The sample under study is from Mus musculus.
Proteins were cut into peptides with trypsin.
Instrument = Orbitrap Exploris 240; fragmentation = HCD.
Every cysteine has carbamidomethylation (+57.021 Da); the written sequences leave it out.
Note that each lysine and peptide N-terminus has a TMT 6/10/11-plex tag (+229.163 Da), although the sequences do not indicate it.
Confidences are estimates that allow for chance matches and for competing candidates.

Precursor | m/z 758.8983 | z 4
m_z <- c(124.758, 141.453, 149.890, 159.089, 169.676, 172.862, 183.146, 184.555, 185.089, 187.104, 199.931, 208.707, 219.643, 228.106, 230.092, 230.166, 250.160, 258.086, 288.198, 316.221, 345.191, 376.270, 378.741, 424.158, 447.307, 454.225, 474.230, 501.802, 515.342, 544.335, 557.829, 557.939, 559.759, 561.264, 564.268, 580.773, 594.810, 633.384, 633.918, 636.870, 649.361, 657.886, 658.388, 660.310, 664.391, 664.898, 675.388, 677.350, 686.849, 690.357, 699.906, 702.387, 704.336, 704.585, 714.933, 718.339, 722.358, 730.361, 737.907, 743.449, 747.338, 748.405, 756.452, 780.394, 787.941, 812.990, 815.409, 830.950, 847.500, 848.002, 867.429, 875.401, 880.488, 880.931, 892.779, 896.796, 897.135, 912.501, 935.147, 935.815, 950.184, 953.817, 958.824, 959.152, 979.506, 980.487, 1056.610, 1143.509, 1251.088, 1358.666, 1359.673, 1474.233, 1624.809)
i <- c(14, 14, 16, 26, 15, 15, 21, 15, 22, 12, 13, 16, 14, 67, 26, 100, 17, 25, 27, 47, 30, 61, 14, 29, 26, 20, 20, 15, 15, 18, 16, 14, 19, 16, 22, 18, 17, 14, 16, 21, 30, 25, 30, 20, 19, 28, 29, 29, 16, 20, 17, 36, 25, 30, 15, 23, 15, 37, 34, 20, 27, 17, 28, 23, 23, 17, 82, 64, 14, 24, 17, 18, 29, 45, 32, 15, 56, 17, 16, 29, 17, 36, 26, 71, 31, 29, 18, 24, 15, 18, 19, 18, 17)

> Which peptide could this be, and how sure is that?
DEWSQREIVSVAMAQALEEVRK - firm

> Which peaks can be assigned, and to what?
m/z 159.089: Imm-W
m/z 230.166: whole tag
m/z 316.221: y3++
m/z 345.191: b1
m/z 376.270: y1
m/z 474.230: b2
m/z 501.802: y6++
m/z 515.342: y2-NH3
m/z 580.773: b7++
m/z 636.870: y9++
m/z 660.310: b3
m/z 686.849: b9++
m/z 702.387: y10++
m/z 730.361: b10++
m/z 737.907: y11++
m/z 743.449: y4-NH3
m/z 747.338: b4
m/z 815.409: b12++
m/z 830.950: y13++
m/z 875.401: b5
m/z 880.488: y14++
m/z 880.931: b13++
m/z 896.796: y21+++
m/z 980.487: b15++
m/z 1056.610: y7-NH3
m/z 1143.509: b7-NH3

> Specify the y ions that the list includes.
y1, y3, y6, y9, y10, y11, y13, y14 and y21.

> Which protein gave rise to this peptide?
Golgin subfamily A member 1 (Golga1, Q9CW79), residues 470 to 491.

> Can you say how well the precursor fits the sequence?
Theoretical m/z 758.9114; mass error -17.3 ppm.

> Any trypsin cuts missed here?
The sequence shows 2: after R6 and R21.